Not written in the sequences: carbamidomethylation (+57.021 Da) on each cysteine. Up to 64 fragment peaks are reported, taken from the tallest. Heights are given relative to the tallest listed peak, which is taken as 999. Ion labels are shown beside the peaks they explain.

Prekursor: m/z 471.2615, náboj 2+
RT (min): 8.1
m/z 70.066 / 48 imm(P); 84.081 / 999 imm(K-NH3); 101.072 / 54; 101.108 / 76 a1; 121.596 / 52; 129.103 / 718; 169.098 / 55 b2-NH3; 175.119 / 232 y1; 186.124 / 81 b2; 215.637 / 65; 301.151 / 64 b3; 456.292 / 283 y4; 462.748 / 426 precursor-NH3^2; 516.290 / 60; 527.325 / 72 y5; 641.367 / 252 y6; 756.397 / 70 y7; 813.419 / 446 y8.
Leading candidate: KGDNAPLAR
Confidence: 99%
Mass error: -0.6 ppm
Matched intensity: 77%
Bonds covered: 6 of 8
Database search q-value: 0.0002
Observed mass: 940.508 Da
Residues the ladder does not order: P6-A8

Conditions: The sample material stems from Frankia alni. Experimental condition: strain: ACN14a. The proteins were cleaved with trypsin. The instrument in this experiment was Q Exactive HF.